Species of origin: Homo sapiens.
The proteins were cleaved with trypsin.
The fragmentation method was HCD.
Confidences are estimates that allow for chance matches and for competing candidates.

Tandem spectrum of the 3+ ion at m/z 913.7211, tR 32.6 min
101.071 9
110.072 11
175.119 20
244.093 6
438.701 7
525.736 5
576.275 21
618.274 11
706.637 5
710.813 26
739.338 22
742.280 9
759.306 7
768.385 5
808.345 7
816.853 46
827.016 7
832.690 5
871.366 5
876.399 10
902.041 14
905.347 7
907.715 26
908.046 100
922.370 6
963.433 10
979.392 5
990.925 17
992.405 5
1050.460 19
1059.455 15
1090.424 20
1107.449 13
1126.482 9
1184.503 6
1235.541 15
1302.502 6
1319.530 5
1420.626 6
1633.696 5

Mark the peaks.
y1 +R (175.119); y5 (576.275); y6 +Y (739.338); y7 +H (876.399); y7^2 (438.701); y8 +S (963.433); y9 +S (1050.460); y9^2 (525.736); y11 +GQ (1235.541); y11^2 (618.274); y13 +GQ (1420.626); y13^2 (710.813); y15^2 +PD (816.853); y18^2 +YGQ (990.925); y19^2 +H (1059.455); y21^2 +SY (1184.503); y22^3 +Q (832.690); b2 +QD (244.093); b6 (759.306); b7 +Y (922.370); b8 +G (979.392); b9 +Q (1107.449); b11 +PD (1319.530); y15-NH3^2 (808.345); b6-NH3 (742.280); b7-NH3 (905.347); b9-NH3 (1090.424); b11-NH3 (1302.502); b18-NH3^2 (992.405); a1 (101.071); precursor-H2O^3 (907.715); precursor-NH3^3 (908.046); imm. H (110.072)

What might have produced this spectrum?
{"QDQSYHYGQPDGQGQSSHYGQTDR": "99%"}